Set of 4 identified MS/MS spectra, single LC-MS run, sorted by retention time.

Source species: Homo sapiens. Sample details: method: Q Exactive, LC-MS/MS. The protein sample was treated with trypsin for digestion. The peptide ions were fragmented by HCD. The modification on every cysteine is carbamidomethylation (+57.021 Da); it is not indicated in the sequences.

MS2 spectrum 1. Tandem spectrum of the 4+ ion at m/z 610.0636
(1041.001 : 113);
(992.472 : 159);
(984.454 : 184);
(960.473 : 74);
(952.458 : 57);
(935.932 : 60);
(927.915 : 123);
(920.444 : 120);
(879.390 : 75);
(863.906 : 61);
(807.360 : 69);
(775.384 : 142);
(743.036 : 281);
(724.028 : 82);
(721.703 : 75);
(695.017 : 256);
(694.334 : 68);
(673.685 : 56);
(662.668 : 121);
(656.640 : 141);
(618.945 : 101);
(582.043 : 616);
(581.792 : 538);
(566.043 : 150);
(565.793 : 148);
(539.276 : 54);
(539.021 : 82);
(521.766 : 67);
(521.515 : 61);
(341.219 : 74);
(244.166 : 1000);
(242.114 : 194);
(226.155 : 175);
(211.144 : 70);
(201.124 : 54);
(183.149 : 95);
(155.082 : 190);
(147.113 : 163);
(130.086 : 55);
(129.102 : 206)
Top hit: IPGSPPESM(+15.99)GRGRDWNVDLIPK
Confidence in the match: fairly confident
Also possible: none close
Elemental formula: C106H169N31O33S
Backbone bonds with an ion: 9 of 21
Neutral mass: 2436.225 Da
Peak assignments: 129.102 is y1-H2O, 130.086 is y1-NH3, 147.113 is y1, 155.082 is int. PG, 183.149 is a2, 211.144 is b2, 226.155 is y2-H2O, 242.114 is int. PGS, 244.166 is y2, 581.792 is y21++++, 582.043 is y21++++ isotope, 656.640 is b18+++, 662.668 is y17+++, 694.334 is b19+++, 695.017 is y18+++, 724.028 is y19+++, 743.036 is y20+++, 775.384 is y21+++, 984.454 is b18++, 1041.001 is b19++

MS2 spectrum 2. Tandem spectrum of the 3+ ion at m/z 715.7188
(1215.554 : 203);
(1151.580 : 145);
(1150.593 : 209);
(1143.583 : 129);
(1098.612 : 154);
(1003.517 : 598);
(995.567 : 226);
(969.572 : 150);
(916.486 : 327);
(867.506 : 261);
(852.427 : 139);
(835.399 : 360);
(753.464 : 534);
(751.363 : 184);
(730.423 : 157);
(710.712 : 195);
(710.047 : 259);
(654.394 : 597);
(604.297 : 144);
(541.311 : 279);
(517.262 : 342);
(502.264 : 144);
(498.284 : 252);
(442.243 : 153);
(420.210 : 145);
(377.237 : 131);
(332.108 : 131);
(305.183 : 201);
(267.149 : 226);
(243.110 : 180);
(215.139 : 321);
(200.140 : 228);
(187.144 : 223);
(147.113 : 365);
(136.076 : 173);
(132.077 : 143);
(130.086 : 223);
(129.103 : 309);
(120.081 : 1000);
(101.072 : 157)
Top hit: RIGDVLVNQFSGENAERLK
Confidence in the match: confident
Also possible: none close
Elemental formula: C92H153N29O30
Backbone bonds with an ion: 10 of 18
Neutral mass: 2144.135 Da
Peak assignments: 101.072 is imm. Q, 120.081 is imm. F, 129.103 is y1-H2O, 130.086 is y1-NH3, 147.113 is y1, 200.140 is y3-NH3++, 243.110 is int. NQ, 377.237 is b7++, 442.243 is b4, 498.284 is b9++, 502.264 is y9++, 541.311 is b5, 654.394 is b6, 710.047 is p-NH3+++, 730.423 is y6, 753.464 is b7, 867.506 is b8, 916.486 is y8, 995.567 is b9, 1003.517 is y9, 1150.593 is y10

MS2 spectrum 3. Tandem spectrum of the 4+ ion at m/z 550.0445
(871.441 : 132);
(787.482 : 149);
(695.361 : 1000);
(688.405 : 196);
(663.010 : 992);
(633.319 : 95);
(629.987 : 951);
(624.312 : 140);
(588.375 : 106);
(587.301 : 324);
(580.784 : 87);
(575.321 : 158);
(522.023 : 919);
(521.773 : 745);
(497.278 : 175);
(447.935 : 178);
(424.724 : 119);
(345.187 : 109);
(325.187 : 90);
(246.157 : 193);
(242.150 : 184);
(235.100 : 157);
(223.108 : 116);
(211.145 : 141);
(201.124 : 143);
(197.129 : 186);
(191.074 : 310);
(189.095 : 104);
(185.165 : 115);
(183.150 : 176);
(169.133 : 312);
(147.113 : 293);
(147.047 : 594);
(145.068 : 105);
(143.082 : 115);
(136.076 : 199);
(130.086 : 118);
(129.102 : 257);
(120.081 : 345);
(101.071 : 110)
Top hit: LPVQLQRAMAAEAEASREAR
Confidence in the match: fairly confident
Also possible: none close
Elemental formula: C91H157N31O30S
Backbone bonds with an ion: 7 of 19
Neutral mass: 2196.149 Da
Peak assignments: 101.071 is imm. Q, 183.150 is a2, 211.145 is b2, 246.157 is y2, 325.187 is int. PVQ, 345.187 is y6++, 521.773 is y19++++, 522.023 is y19++++ isotope, 580.784 is y11++, 587.301 is y16+++, 629.987 is y17+++, 663.010 is y18+++, 695.361 is y19+++, 871.441 is y8-H2O

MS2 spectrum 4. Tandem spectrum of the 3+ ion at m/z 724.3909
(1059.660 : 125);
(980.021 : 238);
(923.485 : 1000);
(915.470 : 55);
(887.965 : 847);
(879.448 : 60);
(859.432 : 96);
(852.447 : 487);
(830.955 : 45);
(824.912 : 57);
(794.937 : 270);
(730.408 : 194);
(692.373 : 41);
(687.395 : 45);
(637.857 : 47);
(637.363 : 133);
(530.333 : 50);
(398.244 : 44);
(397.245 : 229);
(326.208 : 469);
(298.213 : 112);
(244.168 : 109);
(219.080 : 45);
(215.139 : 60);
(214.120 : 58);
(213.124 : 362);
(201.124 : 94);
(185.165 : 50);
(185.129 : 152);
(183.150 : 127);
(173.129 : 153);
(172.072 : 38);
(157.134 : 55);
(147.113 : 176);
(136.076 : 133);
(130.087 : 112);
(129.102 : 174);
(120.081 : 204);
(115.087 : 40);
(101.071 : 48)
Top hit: (+42.01)-GILAADESVGTMGNRLQRIK
Confidence in the match: fairly confident
Also possible: none close
Elemental formula: C91H159N29O30S
Backbone bonds with an ion: 8 of 19
Neutral mass: 2170.151 Da
Peak assignments: 101.071 is imm. Q, 129.102 is y1-H2O, 130.087 is y1-NH3, 147.113 is y1, 172.072 is int. GN, 185.129 is a2, 213.124 is b2, 298.213 is a3, 326.208 is b3, 397.245 is b4, 637.363 is y11++, 730.408 is y13++, 794.937 is y14++, 852.447 is y15++, 879.448 is y16-NH3++, 887.965 is y16++, 923.485 is y17++, 980.021 is y18++